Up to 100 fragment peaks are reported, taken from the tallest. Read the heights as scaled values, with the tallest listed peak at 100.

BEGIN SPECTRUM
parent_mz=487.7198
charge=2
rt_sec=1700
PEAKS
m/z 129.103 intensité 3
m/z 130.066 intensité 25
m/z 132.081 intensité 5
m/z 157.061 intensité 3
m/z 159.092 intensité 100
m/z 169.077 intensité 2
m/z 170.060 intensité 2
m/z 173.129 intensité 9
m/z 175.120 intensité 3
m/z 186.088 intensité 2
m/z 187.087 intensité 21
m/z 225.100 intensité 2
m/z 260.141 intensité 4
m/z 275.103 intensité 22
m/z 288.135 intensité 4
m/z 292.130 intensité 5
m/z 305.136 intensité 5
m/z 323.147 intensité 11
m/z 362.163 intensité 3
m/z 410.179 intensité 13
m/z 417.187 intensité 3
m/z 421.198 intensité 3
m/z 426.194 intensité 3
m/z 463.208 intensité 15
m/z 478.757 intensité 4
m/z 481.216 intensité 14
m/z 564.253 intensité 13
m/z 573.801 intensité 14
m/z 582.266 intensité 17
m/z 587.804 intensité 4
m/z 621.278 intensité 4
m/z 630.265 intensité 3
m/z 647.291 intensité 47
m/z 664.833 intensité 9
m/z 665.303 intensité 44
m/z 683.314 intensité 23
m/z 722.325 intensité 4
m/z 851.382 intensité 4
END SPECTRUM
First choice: NAHSATTWS 99%
Mods: none
Elemental formula: C41H59N13O15
Precursor mass error: -0.3 ppm
Cleavages seen: 6 of 8
Species: Streptomyces avidinii
Cleavage: one end was not made by the enzyme
Residues the ladder does not order: N1-A2, W8-S9
Explained peaks:
  159.092 immonium W
  186.088 b2
  225.100 int HS
  260.141 int TW-CO
  288.135 int TW
  292.130 y2
  305.136 b3-H2O
  323.147 b3
  410.179 b4
  426.194 b8-H2O^2
  463.208 b5-H2O
  481.216 b5
  564.253 b6-H2O
  582.266 b6
  665.303 b7-H2O
  683.314 b7
  851.382 b8-H2O

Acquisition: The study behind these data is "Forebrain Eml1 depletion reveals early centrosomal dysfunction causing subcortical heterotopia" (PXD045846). The sample was sourced from Mus musculus. Experimental condition: strain: Neuro2A; material: cells; genotype: BioID-EML1 wild type; treatment: biotin; dose: 0.05 mM; extract: streptavidin pull-down of biotinylated proteins. Peptides were generated by digestion with trypsin. Instrument: Q Exactive, HCD.